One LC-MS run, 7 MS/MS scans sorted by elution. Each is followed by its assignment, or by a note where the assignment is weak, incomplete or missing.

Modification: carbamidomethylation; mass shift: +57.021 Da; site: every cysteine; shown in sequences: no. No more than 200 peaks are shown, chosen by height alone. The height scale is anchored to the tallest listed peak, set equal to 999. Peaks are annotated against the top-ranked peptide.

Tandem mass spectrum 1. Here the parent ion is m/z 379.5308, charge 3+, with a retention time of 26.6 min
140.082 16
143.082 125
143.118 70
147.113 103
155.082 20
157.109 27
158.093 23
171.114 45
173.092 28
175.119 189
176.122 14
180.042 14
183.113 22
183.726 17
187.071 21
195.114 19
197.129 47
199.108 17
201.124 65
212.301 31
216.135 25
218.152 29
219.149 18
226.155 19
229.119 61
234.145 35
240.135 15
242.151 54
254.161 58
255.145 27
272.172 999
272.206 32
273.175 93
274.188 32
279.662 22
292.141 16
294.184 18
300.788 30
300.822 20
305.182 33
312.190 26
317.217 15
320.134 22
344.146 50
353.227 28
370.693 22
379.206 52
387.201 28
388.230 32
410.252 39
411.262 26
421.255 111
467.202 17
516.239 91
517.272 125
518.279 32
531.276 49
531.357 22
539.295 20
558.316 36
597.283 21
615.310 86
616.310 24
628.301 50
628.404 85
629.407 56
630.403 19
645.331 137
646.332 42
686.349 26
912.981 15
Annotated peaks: 147.113 is y1 +K, 234.145 is y2 +S, 305.182 is y3 +A, 597.283 is y5 +EY, 254.161 is b2 +RP, 353.227 is b3 +V, 410.252 is b4 +G, 539.295 is b5 +E, 216.135 is y2-H2O
Best match: RPVGEEYASK with an M+1 precursor
Posterior probability: 0.90
Calculated monoisotopic mass: 1134.5669 Da; Observed mass: 1135.571 Da (M+1 peak)

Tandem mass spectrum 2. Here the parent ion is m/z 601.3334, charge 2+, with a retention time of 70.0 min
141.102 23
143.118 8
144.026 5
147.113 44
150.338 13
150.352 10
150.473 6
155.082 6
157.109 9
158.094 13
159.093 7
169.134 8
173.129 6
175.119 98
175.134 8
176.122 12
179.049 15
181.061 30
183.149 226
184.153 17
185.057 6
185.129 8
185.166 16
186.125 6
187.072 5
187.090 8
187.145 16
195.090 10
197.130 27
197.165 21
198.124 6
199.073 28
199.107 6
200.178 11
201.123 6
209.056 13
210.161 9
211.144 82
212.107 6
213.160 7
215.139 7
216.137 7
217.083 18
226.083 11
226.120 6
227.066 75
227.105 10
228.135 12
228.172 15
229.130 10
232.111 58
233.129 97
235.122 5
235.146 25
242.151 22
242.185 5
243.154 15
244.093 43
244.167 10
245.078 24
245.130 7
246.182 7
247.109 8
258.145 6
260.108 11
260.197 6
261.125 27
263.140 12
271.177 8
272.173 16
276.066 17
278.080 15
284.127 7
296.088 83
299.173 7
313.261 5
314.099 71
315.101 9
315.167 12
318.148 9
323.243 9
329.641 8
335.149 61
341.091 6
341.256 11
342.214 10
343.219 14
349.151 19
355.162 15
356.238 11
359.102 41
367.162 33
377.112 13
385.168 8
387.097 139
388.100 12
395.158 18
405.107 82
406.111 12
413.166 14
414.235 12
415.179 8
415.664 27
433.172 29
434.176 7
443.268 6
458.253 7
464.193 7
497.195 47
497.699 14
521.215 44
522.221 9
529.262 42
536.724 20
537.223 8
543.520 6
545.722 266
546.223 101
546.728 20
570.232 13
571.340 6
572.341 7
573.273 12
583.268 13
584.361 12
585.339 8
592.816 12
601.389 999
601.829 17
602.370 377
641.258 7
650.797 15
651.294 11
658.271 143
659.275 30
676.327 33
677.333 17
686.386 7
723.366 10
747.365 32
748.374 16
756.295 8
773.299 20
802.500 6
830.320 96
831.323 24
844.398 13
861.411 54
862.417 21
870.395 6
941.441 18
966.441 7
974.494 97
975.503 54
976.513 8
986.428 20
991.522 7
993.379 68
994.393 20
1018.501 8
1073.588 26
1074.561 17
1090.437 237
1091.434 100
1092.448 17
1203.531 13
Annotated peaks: 147.113 is y1 +K, 260.197 is y2 +L, 414.235 is y4 +D[Dehydrated]G, 529.262 is y5 +D, 676.327 is y6 +F, 747.365 is y7 +A, 861.411 is y8 +N, 974.494 is y9 +I, 228.172 is b2 +KV, 341.256 is b3 +I, 242.185 is y2-H2O, 210.161 is b2-H2O, 211.144 is b2-NH3, 323.243 is b3-H2O, 200.178 is a2, 313.261 is a3, 592.816 is p-NH3^2+, 677.333 is y6 isotope, 748.374 is y7 isotope, 862.417 is y8 isotope, 975.503 is y9 isotope, 976.513 is y9 2nd isotope
Best match: KVINAFDD[Dehydrated]GLK
Posterior probability: 0.30
Could also be: KVINAFD[Dehydrated]DGLK (confidence 0.05)
Localization is not certain.
Observed mass: 1200.652 Da

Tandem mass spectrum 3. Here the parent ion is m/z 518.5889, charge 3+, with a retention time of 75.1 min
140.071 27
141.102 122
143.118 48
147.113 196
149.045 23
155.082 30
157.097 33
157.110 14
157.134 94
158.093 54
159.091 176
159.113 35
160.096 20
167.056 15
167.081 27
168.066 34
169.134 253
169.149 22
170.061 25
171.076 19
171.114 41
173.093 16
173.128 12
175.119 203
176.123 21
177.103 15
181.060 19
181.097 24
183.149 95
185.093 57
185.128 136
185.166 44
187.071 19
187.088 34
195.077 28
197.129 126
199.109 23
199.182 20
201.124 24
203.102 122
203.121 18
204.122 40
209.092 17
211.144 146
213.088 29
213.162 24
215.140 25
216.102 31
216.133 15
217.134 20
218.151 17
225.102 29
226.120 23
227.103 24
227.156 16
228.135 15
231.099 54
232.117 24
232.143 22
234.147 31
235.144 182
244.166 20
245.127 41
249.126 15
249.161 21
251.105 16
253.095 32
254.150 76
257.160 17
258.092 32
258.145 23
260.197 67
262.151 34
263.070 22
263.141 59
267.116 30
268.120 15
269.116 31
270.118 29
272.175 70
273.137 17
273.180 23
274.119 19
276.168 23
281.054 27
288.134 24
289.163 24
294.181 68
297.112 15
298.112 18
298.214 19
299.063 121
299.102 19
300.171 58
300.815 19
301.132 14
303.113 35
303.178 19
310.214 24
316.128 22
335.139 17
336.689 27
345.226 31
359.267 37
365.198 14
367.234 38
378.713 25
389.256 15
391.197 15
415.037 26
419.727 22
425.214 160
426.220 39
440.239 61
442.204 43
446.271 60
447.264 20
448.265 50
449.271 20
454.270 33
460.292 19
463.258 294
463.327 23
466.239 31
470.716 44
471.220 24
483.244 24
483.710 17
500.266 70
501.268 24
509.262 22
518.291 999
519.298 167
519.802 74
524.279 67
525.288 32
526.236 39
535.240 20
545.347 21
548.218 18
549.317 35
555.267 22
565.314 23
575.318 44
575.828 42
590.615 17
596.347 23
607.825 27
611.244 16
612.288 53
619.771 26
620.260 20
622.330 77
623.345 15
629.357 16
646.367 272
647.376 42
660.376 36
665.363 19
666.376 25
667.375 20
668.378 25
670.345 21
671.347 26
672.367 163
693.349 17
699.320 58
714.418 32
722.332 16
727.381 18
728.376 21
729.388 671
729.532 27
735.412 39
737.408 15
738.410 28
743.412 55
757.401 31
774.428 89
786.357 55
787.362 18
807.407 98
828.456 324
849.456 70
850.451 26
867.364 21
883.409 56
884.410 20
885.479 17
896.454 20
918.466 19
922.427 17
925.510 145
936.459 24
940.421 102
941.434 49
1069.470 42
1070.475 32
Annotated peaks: 175.119 is y1 +R, 303.178 is y2 +Q, 440.239 is y3 +H, 555.267 is y4 +D, 612.288 is y5 +G, 699.320 is y6 +S, 786.357 is y7 +S, 883.409 is y8 +P, 442.204 is y8^2+, 940.421 is y9 +G, 470.716 is y9^2+, 1069.470 is y10 +E, 535.240 is y10^2+, 185.128 is b2 +LA, 298.214 is b3 +L, 670.345 is b6 +WEG, 157.110 is y1-H2O, 158.093 is y1-NH3, 922.427 is y9-H2O, 526.236 is y10-H2O^2+, 619.771 is y11-NH3^2+, 157.134 is a2, 159.091 is Imm-W, 160.096 is Imm-W isotope, 176.123 is y1 isotope, 471.220 is y9^2+ isotope, 671.347 is b6 isotope, 787.362 is y7 isotope, 884.410 is y8 isotope, 1070.475 is y10 isotope
Best match: LALWEGPSSGDHQR with an M+1 precursor
Posterior probability: 0.99
Calculated monoisotopic mass: 1551.7430 Da; Observed mass: 1552.745 Da (M+1 peak)

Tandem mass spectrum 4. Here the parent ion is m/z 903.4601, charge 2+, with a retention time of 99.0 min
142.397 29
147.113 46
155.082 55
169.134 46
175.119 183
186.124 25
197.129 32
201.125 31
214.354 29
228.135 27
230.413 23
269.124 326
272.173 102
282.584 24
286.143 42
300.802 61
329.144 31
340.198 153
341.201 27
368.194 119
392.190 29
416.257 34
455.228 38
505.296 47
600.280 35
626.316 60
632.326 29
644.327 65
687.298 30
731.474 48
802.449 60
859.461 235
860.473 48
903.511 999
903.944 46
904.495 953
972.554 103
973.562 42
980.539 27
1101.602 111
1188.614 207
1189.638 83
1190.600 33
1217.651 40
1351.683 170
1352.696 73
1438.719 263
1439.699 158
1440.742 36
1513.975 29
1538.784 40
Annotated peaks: 175.119 is y1 +R, 416.257 is y3 +QI, 632.326 is y5 +SE, 802.449 is y7 +GL, 859.461 is y8 +G, 972.554 is y9 +I, 1101.602 is y10 +E, 1188.614 is y11 +S, 1351.683 is y12 +Y, 1438.719 is y13 +S, 155.082 is b2 +PG, 269.124 is b3 +N, 368.194 is b4 +V, 455.228 is b5 +S, 600.280 is b6-H2O, 687.298 is b7-H2O, 340.198 is a4, 201.125 is int. LS, 228.135 is int. IGG, 341.201 is a4 isotope, 973.562 is y9 isotope, 1352.696 is y12 isotope
Best match: PGNVSYSEIGGLSEQIR
Posterior probability: 0.99
Calculated monoisotopic mass: 1804.8955 Da; Observed mass: 1804.906 Da

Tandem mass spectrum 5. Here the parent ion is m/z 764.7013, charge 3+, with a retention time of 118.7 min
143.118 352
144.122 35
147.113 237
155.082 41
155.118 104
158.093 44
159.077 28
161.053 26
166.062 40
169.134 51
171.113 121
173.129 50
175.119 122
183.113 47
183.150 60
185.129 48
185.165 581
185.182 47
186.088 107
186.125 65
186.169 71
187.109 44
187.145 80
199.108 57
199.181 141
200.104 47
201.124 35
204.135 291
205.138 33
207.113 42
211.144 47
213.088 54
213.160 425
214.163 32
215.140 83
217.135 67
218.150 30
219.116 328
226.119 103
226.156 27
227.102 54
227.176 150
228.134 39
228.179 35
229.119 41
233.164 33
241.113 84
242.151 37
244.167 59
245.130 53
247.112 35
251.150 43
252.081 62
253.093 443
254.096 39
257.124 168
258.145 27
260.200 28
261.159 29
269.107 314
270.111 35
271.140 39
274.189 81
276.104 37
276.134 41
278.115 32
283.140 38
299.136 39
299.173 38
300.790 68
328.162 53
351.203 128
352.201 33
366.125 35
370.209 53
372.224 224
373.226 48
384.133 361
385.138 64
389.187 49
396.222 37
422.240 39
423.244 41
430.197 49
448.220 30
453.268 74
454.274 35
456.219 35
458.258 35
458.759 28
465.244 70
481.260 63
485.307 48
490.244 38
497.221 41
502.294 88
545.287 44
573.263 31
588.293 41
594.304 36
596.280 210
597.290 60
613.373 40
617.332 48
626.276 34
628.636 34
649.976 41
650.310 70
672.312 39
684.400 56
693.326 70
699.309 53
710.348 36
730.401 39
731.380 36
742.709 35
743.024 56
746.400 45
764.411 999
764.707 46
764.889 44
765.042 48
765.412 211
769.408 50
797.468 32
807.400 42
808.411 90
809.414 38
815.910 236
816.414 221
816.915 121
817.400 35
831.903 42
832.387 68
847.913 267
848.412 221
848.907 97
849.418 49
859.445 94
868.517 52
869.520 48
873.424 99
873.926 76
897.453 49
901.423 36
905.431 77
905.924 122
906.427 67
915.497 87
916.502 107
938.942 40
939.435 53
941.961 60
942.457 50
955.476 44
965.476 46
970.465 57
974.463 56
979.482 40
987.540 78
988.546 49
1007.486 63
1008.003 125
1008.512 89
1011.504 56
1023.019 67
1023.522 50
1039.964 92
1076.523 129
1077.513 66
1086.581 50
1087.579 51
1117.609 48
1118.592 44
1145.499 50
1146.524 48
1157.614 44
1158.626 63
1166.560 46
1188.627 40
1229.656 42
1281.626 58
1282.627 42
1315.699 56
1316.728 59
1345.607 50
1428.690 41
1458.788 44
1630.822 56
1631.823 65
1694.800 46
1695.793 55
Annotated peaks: 147.113 is y1 +K, 204.135 is y2 +G, 351.203 is y3 +F, 465.244 is y4 +N, 832.387 is y7 +FGY, 979.482 is y8 +F, 490.244 is y8^2+, 1076.523 is y9 +P, 1694.800 is y14, 847.913 is y14^2+, 905.431 is y15^2+ +D, 213.160 is b2 +VI, 481.260 is b4 +MH, 596.280 is b5 +D, 693.326 is b6 +P, 456.219 is b8^2+ +FA, 831.903 is b14^2+, 970.465 is b16^2+ +YN, 186.125 is y2-H2O, 187.109 is y2-NH3, 448.220 is y4-NH3, 1630.822 is y14-CH4SO, 815.910 is y14-CH4SO^2+, 873.424 is y15-CH4SO^2+, 185.165 is a2, 453.268 is a4, 742.709 is p-CH4SO^3+, 384.133 is int. MHD, 497.221 is int. IMHD, 205.138 is y2 isotope, 214.163 is b2 isotope, 385.138 is int. MHD isotope, 454.274 is a4 isotope, 816.414 is y14-CH4SO^2+ isotope, 816.915 is y14-CH4SO^2+ 2nd isotope, 848.412 is y14^2+ isotope, 848.907 is y14^2+ 2nd isotope, 873.926 is y15-CH4SO^2+ isotope, 1631.823 is y14-CH4SO isotope, 1695.793 is y14 isotope
Best match: VIMHDPFAM[Oxidation]RPFFGYNFGK with an M+2 precursor
Posterior probability: 0.95
Could also be: VIMHDP[Oxidation]FAMRPFFGYNFGK with an M+2 precursor (confidence 0.05)
Localization is not certain.
Calculated monoisotopic mass: 2289.0863 Da; Observed mass: 2291.082 Da (M+2 peak)

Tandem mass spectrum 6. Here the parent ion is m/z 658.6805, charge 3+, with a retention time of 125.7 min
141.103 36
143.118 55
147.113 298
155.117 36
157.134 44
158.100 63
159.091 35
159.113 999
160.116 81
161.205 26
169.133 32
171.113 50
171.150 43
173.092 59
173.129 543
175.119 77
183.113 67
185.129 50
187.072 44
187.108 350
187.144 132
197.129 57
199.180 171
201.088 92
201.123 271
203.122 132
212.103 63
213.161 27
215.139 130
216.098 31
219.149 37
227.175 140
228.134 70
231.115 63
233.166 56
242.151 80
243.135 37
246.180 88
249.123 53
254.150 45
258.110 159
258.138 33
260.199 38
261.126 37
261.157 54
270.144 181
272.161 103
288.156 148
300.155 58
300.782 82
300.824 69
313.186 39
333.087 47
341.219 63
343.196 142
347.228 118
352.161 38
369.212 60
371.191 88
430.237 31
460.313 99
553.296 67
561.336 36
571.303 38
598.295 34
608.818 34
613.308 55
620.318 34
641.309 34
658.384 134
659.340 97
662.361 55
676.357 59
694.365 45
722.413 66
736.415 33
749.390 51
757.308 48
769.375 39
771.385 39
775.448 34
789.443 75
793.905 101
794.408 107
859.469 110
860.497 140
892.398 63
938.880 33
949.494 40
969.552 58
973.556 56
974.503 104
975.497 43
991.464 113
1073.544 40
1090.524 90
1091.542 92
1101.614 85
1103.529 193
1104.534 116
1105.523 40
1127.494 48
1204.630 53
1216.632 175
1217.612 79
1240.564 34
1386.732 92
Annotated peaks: 147.113 is y1 +K, 246.180 is y2 +V, 347.228 is y3 +T, 460.313 is y4 +I, 722.413 is y6 +FD, 859.469 is y7 +H, 430.237 is y7^2+, 974.503 is y8 +D, 1103.529 is y9 +E, 1216.632 is y10 +I, 608.818 is y10^2+, 1386.732 is y12 +GL, 793.905 is y14^2+ +AE, 187.108 is b2 +SV, 288.156 is b3 +T, 749.390 is y13-H2O^2+, 270.144 is b3-H2O, 369.212 is b4-H2O, 159.113 is a2, 254.150 is int. TVA-H2O, 258.110 is int. AEG, 272.161 is int. TVA, 300.155 is int. VAE, 371.191 is int. AEGL, 160.116 is a2 isotope, 794.408 is y14^2+ isotope, 1104.534 is y9 isotope
Best match: SVTVAEGLIEDHFDITVK with an M+1 precursor
Posterior probability: 0.99
Calculated monoisotopic mass: 1972.0153 Da; Observed mass: 1973.020 Da (M+1 peak)

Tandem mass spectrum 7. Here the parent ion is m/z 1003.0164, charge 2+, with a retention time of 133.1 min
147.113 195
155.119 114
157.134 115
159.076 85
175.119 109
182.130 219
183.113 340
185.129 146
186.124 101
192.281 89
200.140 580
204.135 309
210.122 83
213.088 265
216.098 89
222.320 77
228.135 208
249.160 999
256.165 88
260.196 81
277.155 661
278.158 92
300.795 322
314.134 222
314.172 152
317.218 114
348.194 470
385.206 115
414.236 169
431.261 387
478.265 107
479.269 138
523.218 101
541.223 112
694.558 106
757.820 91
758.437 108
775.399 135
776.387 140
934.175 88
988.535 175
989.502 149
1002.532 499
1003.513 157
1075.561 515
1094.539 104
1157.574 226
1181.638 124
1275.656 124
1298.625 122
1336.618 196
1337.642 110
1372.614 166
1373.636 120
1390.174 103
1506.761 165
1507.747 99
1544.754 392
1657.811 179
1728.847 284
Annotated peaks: 147.113 is y1 +K, 204.135 is y2 +G, 317.218 is y3 +L, 431.261 is y4 +N, 758.437 is y7 +DLV, 988.535 is y9 +TE, 1075.561 is y10 +S, 1275.656 is y12 +SL, 1544.754 is y15 +D[Dehydrated]GD, 1657.811 is y16 +L, 1728.847 is y17 +A, 277.155 is b2 +YI, 348.194 is b3 +A, 186.124 is y2-H2O, 414.236 is y4-NH3, 249.160 is a2, 157.134 is int. IA-CO, 185.129 is int. IA, 200.140 is int. NL-CO, 228.135 is int. NL, 278.158 is b2 isotope
Best match: YIALD[Dehydrated]GDSLSTEDLVNLGK
Posterior probability: 0.35
Could also be: YIALDGD[Dehydrated]SLSTEDLVNLGK (confidence 0.35); YIALDGDS[Dehydrated]LSTEDLVNLGK (confidence 0.15)
Localization is not certain.
Observed mass: 2004.018 Da

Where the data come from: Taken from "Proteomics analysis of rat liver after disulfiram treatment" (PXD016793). Sample origin: Rattus norvegicus. Sample conditions: strain: Sprague-Dawley; material: liver; treatment: disulfiram; dose: 100 mg/kg body weight; medium: standard diet; time: 12 weeks. Digestion was done with trypsin. Instrument: Q Exactive, HCD.